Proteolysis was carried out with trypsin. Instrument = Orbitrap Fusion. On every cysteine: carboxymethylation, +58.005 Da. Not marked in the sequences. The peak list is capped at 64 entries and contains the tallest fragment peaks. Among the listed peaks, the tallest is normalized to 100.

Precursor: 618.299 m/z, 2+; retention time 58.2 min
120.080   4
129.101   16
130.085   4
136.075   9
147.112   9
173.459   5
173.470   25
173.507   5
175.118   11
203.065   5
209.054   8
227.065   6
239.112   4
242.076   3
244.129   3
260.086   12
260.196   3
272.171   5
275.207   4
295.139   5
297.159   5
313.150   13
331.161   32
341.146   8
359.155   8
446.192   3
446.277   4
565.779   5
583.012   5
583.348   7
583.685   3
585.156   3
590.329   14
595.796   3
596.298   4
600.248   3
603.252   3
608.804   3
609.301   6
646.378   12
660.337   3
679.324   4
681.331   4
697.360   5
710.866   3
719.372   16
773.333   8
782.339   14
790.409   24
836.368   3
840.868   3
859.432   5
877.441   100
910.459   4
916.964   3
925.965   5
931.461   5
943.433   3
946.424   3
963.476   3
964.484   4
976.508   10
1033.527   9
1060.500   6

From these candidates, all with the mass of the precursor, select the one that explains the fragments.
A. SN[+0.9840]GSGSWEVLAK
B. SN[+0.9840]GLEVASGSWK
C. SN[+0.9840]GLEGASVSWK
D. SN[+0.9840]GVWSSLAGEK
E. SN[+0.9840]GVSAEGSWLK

E fits best.

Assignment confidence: high, 98%
Peak identities:
ion	m/z
y1-H2O	129.10
y1-NH3	130.09
y1	147.11
b2	203.07
b3-H2O	242.08
internal-GVS	244.13
b3	260.09
y2	260.20
a4	331.16
b4-H2O	341.15
b4	359.16
b5	446.19
y3	446.28
y11-H2O 2+	565.78
y5	590.33
y6	719.37
y7	790.41
y8-H2O	859.43
y8	877.44
y9	976.51
y10	1033.53